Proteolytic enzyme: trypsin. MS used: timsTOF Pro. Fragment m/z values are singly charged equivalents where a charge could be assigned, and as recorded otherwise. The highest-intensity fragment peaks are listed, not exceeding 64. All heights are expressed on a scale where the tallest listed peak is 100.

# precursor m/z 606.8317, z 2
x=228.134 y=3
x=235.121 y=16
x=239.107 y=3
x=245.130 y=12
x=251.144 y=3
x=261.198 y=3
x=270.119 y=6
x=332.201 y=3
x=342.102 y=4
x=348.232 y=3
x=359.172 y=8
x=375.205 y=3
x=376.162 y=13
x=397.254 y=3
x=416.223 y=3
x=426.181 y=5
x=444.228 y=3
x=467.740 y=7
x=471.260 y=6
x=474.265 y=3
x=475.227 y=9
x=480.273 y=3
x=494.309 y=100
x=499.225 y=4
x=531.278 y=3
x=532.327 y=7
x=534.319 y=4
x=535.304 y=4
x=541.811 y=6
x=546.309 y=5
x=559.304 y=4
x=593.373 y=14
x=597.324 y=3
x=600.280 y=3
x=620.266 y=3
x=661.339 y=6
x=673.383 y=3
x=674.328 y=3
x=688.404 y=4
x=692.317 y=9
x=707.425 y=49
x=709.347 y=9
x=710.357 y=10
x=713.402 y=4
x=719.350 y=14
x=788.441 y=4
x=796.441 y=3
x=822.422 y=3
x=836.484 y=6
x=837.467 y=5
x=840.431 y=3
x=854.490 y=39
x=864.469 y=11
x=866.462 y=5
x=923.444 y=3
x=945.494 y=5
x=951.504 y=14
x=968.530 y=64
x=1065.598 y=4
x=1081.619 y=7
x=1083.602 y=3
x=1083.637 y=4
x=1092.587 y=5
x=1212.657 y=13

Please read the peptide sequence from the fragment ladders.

With m/z 606.8317 and charge 2+, the precursor has a neutral mass of 1211.649 Da.

y ladder (C-terminus first), start = water + proton (19.018):
y 397.254: +378.236 = residues not identified by this step
y 494.309: +97.055 = P
y 593.373: +99.064 = V
y 707.425: +114.052 = N
y 854.490: +147.065 = F
y 968.530: +114.040 = N
y 1081.619: +113.089 = L/I
From the last y ion to the intact peptide (MH+): 131.04 = M

Beginning at a proton (1.007), read the b ions from the N-terminus:
b2 245.130: +244.123 = perhaps F + P, or L/I + M (order unknown)
b3 359.172: +114.042 = N
b 719.350: +360.178 = residues not identified by this step

Together the steps give MLNFNVP[gap 378.236], with each open stretch written as its mass. Read L as L or I.

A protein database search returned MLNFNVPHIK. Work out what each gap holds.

HIK weighs 378.238, for the gap of 378.236.
The peptide's calculated mass is 1211.648 Da.

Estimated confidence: very strong
Marked peaks: 228.134 internal LN; 235.121 internal PH; 245.130 b2; 359.172 b3; 375.205 internal LNF; 376.162 internal NFN; 397.254 y3; 475.227 internal NFNV; 494.309 y4; 593.373 y5; 707.425 y6; 719.350 b6; 837.467 y7-NH3; 854.490 y7; 951.504 y8-NH3; 968.530 y8; 1081.619 y9; 1212.657 precursor